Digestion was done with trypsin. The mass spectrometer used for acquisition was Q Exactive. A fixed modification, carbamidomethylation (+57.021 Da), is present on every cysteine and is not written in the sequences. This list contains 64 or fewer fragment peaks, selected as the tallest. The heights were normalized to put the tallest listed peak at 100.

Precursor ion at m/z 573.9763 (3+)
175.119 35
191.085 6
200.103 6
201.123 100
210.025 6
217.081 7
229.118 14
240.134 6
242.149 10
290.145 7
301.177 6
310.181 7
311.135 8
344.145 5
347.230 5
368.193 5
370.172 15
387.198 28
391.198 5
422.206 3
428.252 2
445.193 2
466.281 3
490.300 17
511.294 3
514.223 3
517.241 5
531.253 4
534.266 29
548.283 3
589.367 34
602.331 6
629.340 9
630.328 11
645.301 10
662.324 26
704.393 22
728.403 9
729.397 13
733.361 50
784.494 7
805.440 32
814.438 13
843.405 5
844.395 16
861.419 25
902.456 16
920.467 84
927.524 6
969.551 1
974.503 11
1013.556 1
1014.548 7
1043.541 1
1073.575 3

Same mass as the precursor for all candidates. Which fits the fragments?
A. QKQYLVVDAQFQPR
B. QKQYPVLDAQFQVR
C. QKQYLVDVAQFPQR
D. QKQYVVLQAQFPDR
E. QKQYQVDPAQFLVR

Best fit: D

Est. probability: 99%
Peak identities: 175.119: y1, 200.103: internal QA, 240.134: b2-17, 242.149: internal LQ, 290.145: y2, 368.193: b3-17, 370.172: y3-17, 387.198: y3, 391.198: internal QYV, 422.206: y7-18^2, 517.241: y4-17, 531.253: b4-17, 534.266: y4, 548.283: b4, 629.340: b5-18, 630.328: b5-17, 645.301: y5-17, 662.324: y5, 728.403: b6-18, 729.397: b6-17, 733.361: y6, 843.405: y7-18, 844.395: y7-17, 861.419: y7, 969.551: b8-18, 974.503: y8, 1073.575: y9